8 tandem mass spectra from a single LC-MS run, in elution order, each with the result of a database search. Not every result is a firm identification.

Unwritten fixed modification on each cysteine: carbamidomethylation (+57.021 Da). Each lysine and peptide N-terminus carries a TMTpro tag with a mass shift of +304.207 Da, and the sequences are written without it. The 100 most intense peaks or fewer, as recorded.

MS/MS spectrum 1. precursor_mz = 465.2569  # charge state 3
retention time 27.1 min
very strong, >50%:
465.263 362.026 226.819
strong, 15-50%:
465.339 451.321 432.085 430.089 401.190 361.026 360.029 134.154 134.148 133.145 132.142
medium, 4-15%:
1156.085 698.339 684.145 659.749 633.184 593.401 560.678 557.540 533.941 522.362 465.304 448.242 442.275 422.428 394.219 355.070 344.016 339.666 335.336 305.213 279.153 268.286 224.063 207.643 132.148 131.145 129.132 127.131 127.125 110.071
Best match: HDEDAAK
P(correct): 80%
Fragment assignments:
110.071	Imm-H
127.125	reporter ion
127.131	reporter ion
129.132	reporter ion
131.145	reporter ion
132.142	reporter ion
132.148	reporter ion
133.145	reporter ion
134.148	reporter ion
134.154	reporter ion
279.153	b_2 2+
305.213	cleaved tag
401.190	b_4 2+
442.275	b_1
451.321	y_1
522.362	y_2
593.401	y_3

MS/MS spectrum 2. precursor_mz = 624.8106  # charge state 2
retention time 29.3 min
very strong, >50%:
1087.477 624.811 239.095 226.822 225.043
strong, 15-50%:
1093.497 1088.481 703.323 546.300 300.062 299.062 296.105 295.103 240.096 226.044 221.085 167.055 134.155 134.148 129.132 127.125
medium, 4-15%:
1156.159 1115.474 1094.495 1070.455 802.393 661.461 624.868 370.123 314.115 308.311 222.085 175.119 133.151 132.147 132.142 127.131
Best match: unassigned

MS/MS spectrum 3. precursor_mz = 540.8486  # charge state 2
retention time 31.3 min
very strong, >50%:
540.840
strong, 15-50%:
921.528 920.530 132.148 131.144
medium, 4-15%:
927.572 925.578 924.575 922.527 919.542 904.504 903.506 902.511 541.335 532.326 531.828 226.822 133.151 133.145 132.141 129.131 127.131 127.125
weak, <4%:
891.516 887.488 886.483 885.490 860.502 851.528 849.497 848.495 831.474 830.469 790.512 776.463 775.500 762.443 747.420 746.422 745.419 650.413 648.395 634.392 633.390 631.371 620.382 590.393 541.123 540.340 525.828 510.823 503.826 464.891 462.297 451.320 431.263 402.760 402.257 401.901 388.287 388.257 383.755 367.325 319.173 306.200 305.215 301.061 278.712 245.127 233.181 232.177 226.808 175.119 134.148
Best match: unassigned

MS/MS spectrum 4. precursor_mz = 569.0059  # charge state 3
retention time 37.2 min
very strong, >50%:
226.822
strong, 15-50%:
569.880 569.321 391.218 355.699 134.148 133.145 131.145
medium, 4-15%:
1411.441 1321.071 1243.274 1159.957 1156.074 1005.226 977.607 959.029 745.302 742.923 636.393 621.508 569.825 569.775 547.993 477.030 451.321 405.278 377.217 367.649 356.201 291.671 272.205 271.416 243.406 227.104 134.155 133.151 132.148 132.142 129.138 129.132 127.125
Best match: no peptide assigned

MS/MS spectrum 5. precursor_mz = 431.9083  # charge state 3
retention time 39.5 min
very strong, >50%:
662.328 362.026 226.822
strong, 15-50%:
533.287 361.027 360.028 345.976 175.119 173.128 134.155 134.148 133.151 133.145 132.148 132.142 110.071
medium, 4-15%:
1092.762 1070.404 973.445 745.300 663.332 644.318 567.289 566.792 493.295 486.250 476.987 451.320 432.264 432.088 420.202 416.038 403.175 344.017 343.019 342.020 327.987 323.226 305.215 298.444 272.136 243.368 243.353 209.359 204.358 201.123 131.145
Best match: unidentified

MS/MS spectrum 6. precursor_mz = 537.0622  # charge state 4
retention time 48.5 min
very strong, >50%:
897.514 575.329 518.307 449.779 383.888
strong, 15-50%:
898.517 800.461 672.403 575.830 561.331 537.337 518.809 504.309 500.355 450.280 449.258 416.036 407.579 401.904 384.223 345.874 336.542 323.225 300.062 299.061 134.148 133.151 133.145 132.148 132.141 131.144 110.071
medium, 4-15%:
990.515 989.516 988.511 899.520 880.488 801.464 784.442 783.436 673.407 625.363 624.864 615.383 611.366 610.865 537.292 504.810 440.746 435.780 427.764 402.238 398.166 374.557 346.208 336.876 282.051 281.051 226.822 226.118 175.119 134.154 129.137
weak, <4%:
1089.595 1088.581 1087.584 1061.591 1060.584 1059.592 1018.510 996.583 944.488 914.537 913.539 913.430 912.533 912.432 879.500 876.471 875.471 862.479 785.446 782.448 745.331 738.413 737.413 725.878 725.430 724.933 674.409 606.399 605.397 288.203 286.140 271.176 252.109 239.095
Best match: no confident match

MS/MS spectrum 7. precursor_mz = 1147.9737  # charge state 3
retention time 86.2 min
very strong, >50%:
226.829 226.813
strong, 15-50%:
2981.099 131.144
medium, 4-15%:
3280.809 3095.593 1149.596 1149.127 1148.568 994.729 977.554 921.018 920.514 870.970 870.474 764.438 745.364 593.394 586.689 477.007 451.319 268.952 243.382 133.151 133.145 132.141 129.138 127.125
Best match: unidentified

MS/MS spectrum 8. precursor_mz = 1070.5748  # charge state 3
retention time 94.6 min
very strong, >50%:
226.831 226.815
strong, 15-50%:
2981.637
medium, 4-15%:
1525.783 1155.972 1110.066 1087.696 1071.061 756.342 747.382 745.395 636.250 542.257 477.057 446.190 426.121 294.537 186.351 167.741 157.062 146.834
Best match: not identified

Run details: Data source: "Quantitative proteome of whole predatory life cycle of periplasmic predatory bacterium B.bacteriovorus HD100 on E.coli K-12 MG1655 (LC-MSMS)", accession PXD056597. The origin of the sample is Bdellovibrio bacteriovorus HD100. Sample details: strain: HD100 and K-12 MG1655; material: cell pellet; genotype: wild type; medium: Ca/HEPES buffer. Enzyme: trypsin. Instrument of acquisition: Orbitrap Fusion Lumos.